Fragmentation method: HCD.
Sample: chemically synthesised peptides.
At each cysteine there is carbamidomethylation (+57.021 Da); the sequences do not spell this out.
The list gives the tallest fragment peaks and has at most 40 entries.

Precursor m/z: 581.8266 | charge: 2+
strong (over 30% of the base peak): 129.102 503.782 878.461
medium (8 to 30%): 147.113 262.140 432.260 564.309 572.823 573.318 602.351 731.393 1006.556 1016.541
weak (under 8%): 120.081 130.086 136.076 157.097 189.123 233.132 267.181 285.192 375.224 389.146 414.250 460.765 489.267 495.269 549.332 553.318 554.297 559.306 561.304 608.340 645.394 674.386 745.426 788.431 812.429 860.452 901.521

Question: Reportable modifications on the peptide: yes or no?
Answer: No modification to report.

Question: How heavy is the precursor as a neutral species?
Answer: 1161.639 Da, from (m/z − 1.00728) × 2.

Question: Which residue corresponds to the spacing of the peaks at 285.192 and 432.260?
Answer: With a residue mass of 147.068, phenylalanine (F) matches the gap of 147.068.

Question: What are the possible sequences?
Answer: GVKFEINLDK
Reliability: 99%

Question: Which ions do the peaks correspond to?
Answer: immonium F 120.081, a_2 129.102, y_1-NH3 130.086, y_1 147.113, b_2 157.097, y_2 262.140, b_3-H2O 267.181, b_3 285.192, y_3 375.224, b_4-H2O 414.250, b_4 432.260, y_4 489.267, y_8-NH3^2+ 495.269, y_8^2+ 503.782, y_9^2+ 553.318, b_5 561.304, prec-H2O^2+ 572.823, prec-NH3^2+ 573.318, y_5 602.351, b_6 674.386, y_6 731.393, b_7 788.431, y_7-H2O 860.452, y_7 878.461, b_8 901.521, y_8 1006.556, b_9 1016.541

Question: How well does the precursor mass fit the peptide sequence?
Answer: Calc. m/z 581.8270, error -0.6 ppm.

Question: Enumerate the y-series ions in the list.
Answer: y1, y2, y3, y4, y5, y6, y7, y8 and y9.